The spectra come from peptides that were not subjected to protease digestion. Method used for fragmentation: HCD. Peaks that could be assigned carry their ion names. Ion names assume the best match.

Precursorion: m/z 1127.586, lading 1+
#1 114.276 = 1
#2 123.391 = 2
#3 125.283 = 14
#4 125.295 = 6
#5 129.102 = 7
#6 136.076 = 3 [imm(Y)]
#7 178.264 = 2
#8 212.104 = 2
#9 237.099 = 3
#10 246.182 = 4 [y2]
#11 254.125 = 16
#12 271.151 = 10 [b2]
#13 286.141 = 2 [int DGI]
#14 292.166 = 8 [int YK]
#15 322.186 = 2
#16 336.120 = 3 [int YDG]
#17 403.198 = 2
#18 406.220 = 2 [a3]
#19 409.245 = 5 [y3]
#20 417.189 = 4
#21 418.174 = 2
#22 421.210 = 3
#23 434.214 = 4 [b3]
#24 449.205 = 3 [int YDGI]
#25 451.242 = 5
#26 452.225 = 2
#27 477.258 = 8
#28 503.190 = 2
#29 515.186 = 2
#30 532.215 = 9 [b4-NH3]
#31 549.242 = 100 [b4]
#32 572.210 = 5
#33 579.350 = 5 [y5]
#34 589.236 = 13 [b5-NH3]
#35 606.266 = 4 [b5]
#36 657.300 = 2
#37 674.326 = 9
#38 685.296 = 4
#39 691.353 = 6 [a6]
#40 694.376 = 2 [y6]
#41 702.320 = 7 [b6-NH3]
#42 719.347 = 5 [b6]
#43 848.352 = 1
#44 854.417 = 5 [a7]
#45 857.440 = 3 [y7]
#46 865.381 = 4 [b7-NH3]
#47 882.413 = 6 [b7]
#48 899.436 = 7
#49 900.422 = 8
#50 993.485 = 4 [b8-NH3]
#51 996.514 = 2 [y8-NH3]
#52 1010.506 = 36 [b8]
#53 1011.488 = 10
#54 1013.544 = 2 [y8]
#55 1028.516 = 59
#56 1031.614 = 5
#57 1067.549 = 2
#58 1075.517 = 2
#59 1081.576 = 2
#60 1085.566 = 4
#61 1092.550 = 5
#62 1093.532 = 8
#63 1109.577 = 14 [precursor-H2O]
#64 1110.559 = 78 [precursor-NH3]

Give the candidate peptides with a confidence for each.
NRYDGIYKV (0.99)

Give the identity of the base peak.
What appears at m/z 549.242 is b4, namely the first 4 residues (NRYD), charge 1+.

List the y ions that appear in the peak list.
y2, y3, y5, y6, y7 and y8.

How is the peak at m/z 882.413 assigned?
At m/z 882.413 the ion is b7, which denotes the first 7 residues (NRYDGIY), charge 1+.

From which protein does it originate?
E3 ubiquitin-protein ligase UHRF1 (UHRF1, Q96T88), residues 553 to 561 (other genes whose proteins hold it: 1).